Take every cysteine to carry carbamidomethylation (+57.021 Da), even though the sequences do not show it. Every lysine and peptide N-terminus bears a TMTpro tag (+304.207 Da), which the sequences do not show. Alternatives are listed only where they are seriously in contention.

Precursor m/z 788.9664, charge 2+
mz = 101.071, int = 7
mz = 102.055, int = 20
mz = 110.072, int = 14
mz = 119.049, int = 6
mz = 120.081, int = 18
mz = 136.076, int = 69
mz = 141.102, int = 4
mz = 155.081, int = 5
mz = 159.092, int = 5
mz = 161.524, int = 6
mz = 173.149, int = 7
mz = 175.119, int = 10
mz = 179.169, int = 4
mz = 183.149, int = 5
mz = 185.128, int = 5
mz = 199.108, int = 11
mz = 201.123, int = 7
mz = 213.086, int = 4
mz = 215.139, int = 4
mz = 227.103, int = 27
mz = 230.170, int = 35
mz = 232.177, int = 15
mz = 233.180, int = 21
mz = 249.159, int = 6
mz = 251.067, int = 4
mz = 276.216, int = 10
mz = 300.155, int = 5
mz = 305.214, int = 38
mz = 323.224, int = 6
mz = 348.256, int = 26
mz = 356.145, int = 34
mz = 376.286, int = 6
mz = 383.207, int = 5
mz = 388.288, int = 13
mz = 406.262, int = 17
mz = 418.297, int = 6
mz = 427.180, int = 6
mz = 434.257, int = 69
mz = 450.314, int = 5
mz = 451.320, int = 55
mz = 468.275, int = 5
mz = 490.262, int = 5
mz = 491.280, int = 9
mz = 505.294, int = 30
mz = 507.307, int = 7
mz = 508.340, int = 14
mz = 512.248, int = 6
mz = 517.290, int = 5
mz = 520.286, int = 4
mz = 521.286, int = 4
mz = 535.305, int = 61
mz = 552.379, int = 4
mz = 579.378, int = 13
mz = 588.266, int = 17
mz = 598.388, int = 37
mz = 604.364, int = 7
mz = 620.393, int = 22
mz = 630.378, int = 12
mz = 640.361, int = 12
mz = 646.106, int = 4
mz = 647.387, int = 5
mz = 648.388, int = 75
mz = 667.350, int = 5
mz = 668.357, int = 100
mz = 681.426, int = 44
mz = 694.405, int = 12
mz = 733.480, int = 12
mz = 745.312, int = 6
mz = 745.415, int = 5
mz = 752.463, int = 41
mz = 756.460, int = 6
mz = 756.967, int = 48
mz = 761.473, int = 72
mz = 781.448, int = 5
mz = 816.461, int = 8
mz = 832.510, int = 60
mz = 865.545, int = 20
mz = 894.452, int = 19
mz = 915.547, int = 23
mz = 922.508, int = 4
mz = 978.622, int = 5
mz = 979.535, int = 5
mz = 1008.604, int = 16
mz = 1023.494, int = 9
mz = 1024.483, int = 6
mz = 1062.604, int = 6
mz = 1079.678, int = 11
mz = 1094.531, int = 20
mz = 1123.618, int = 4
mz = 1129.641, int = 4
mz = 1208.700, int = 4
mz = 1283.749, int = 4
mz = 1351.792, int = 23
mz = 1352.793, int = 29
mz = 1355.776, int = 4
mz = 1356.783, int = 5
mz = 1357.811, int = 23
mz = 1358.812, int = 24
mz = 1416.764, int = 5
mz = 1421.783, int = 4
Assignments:
451.320  y1
598.388  y2
816.461  y4
434.257  b1
535.305  b2
648.388  b3
761.473  b4
832.510  b5
681.426  y3-64
752.463  y4-64
865.545  y5-64
1079.678  y7-64
517.290  b2-18
630.378  b3-18
915.547  b6-64
406.262  a1
507.307  a2
620.393  a3
733.480  a4
756.967  precursor-64^2
102.055  imm. E
120.081  imm. F
305.214  cleaved tag
Top candidate: ETLLAM(ox)FK, 99%
Share of listed intensity explained: 46%; Cleavages seen: 7 of 7; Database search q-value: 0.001; Organism: Homo sapiens

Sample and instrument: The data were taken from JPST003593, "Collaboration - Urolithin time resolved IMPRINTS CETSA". organism=Homo sapiens. Experimental condition: strain: HEK293; material: cells; fraction: 2. Cleaved with trypsin. The spectra come from Q Exactive, and fragmentation was by HCD.